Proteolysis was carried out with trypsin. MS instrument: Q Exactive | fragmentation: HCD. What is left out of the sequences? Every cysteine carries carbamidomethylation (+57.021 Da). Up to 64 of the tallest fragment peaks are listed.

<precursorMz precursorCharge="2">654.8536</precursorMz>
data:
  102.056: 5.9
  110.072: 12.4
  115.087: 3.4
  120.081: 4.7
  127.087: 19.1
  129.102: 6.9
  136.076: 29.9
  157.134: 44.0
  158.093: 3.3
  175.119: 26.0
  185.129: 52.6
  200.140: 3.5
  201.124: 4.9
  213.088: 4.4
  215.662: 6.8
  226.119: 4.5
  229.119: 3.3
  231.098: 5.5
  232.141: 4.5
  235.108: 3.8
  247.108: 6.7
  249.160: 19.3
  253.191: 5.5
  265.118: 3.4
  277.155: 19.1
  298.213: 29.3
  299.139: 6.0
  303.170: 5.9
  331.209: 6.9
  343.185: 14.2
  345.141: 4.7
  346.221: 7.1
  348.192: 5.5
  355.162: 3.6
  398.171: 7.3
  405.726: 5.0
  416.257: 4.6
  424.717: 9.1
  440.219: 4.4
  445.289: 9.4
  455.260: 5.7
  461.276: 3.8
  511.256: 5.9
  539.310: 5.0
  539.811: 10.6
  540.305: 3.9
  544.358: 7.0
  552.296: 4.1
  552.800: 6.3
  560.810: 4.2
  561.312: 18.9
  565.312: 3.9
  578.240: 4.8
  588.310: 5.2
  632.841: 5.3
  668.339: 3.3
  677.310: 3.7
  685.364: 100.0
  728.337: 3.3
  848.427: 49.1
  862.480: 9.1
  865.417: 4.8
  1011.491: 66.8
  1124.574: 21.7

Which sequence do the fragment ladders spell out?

At charge 2+, a precursor m/z of 654.8536 gives a neutral mass of 1307.693 Da.

y ions, from the C-terminus, starting at water plus a proton (19.018):
y1 175.119: +156.101 = R
y2 232.141: +57.022 = G
y3 331.209: +99.068 = V
y5 588.310: +257.101 = a gap that could be A + W, or C(+57.02) + P, or E + Q
y6 685.364: +97.054 = P
y7 848.427: +163.063 = Y
y8 1011.491: +163.064 = Y
y9 1124.574: +113.083 = L/I
From: last y ion; to: whole peptide (MH+); difference: 184.13 = a gap that could be A + L/I

The b ions, taken from the N-terminus, build up from a proton (1.007):
b2 185.129: +184.122 = a gap that could be A + L/I
b3 298.213: +113.084 = L/I
b4 461.276: +163.063 = Y

Together the steps give (184.122 Da)LYYP(257.101 Da)VGR, with each open stretch written as its mass. Leu and Ile weigh the same, so both are written L.

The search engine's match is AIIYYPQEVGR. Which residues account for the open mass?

184.122 = AI (calculated 184.121)
257.101 = QE (calculated 257.101)
Calculated mass 1307.687 Da; observed 1307.693 Da.

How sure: 99%
Marked peaks: 175.119 [y1+], 232.141 [y2+], 331.209 [y3+], 588.310 [y5+], 685.364 [y6+], 343.185 [y6++], 848.427 [y7+], 424.717 [y7++], 1011.491 [y8+], 1124.574 [y9+], 185.129 [b2+], 298.213 [b3+], 461.276 [b4+], 158.093 [y1-NH3+], 668.339 [y6-NH3+], 157.134 [a2+], 201.124 [int(EV-CO)], 226.119 [int(PQ)], 229.119 [int(EV)], 249.160 [int(IY-CO)], 277.155 [int(IY)], 355.162 [int(PQE)], 440.219 [int(IYY)], 511.256 [int(PQEVG)], 102.056 [imm. E], 136.076 [imm. Y]